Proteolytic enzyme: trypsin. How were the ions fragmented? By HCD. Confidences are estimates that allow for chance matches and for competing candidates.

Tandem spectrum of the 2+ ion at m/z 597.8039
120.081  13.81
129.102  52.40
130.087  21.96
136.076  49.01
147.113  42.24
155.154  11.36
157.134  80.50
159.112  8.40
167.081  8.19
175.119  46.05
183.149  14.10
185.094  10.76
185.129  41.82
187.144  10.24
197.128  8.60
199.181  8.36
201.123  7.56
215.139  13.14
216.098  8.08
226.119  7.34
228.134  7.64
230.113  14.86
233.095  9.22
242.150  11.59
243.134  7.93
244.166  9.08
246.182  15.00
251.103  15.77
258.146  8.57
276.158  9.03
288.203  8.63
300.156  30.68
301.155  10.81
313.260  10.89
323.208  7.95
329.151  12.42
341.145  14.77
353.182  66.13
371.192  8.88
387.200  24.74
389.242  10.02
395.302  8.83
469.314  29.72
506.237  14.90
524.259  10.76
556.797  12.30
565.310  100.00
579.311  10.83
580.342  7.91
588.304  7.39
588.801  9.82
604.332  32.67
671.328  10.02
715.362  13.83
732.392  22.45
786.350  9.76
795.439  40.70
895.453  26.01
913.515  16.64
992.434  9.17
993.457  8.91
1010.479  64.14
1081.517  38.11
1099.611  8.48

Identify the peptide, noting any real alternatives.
{"LADYQSQLEK": "high, 99%"}

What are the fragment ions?
129.102	y1-H2O
130.087	y1-NH3
136.076	Imm-Y
147.113	y1
157.134	a2
185.129	b2
258.146	y2-H2O
276.158	y2
300.156	b3
353.182	internal QLE-H2O
371.192	internal QLE
389.242	y3
588.801	p-H2O 2+
604.332	y5
715.362	y6-NH3
732.392	y6
895.453	y7
993.457	y8-NH3
1010.479	y8
1081.517	y9

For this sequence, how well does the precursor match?
The deviation from the calculated m/z of 597.8037 is +0.4 ppm.

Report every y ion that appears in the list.
y1, y2, y3, y5, y6, y7, y8 and y9.

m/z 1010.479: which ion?
It is y8 at m/z 1010.479: the last 8 residues (DYQSQLEK), charge 1+.

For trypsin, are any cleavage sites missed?
No, none.